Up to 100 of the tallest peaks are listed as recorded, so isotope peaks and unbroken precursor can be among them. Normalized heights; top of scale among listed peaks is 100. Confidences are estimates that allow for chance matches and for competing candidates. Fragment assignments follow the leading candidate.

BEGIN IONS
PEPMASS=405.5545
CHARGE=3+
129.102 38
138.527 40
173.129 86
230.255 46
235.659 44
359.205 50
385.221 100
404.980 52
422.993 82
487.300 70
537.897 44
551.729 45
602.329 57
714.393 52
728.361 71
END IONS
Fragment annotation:
m/z 129.102: y1-H2O
m/z 385.221: b3
m/z 487.300: y4
m/z 602.329: y5
m/z 728.361: b6
Best hit: LRDLDDSRPK - 90%
Formula: C50H87N17O18; Theoretical neutral mass: 1213.6415 Da; Share of listed intensity explained: 38%; Backbone bonds with an ion: 3 of 9; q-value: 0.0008; Taxon: Trichoplusia ni; Precursor neutral mass: 1213.642 Da

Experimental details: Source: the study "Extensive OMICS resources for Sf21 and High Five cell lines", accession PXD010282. Species listed for the study: Spodoptera frugiperda and Trichoplusia ni. Conditions of this sample: strain: High Five; material: cells; extract: tryptic peptides, high pH reversed-phase prefractionated; method: MaxQuant Andromeda peak list, HCD FTMS. Digestion was done with trypsin. Where isotope peaks gave a fragment's charge, it was converted to its singly charged m/z.